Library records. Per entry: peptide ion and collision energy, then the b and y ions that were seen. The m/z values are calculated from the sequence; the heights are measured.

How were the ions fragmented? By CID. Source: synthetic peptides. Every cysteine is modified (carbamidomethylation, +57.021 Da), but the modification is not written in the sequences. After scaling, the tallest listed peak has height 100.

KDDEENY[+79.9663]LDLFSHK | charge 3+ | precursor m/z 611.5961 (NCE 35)
186.11	2	y3²⁺
244.13	5	b2
259.64	2	y4²⁺
284.17	6	y2
316.18	10	y5²⁺
359.16	6	b3
366.15	5	b6²⁺
371.20	12	y3
373.70	5	y6²⁺
430.24	5	y7²⁺
487.66	27	b7²⁺
488.20	43	b4
518.27	30	y4
544.20	8	b8²⁺
551.75	15	y8²⁺
601.72	100	b9²⁺
617.24	3	b5
631.36	13	y5
658.26	7	b10²⁺
673.29	3	y10²⁺
731.28	9	b6
737.82	21	y11²⁺
746.38	35	y6
775.31	8	b12²⁺
795.33	16	y12²⁺
843.84	11	b13²⁺
852.84	38	y13²⁺
859.47	13	y7
974.31	15	b7
1087.40	1	b8
1102.50	2	y8
1202.42	8	b9
1315.51	2	b10

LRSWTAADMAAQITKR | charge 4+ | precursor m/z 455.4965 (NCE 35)
270.19	3	b2
272.16	3	b4²⁺
306.84	2	y8³⁺
323.21	16	y5²⁺
345.19	7	y9³⁺
357.22	3	b3
358.20	18	b6²⁺
358.72	18	y6²⁺
368.87	23	y10³⁺
392.54	23	y11³⁺
393.72	19	b7²⁺
394.24	37	y7²⁺
404.26	1	y3
426.23	6	y12³⁺
459.76	5	y8²⁺
517.35	92	y4
543.30	9	b4
552.27	2	b10²⁺
552.80	100	y10²⁺
569.30	4	y15³⁺
588.31	56	y11²⁺
638.84	5	y12²⁺
644.35	8	b5
645.40	4	y5
715.39	10	b6
716.44	5	y6
786.43	3	b7
787.48	2	y7
901.45	1	b8

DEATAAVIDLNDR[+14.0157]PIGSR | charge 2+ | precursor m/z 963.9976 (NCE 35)
316.11	3	b3
417.16	2	b4
488.20	3	b5
521.29	61	y9²⁺
529.31	17	y5
559.24	9	b6
578.81	3	y10²⁺
635.35	3	y11²⁺
658.30	15	b7
684.88	2	y12²⁺
699.43	74	y6
699.85	7	b13²⁺
720.40	3	y13²⁺
755.92	3	y14²⁺
771.39	10	b8
806.44	2	y15²⁺
814.45	3	y7
833.43	4	b16²⁺
841.96	35	y16²⁺
886.42	8	b9
906.48	100	y17²⁺
928.50	5	y8
999.50	5	b10
1041.58	36	y9
1113.54	3	b11
1156.61	3	y10
1228.57	10	b12
1269.69	3	y11
1398.69	4	b13
1608.82	2	b15
1752.88	2	b17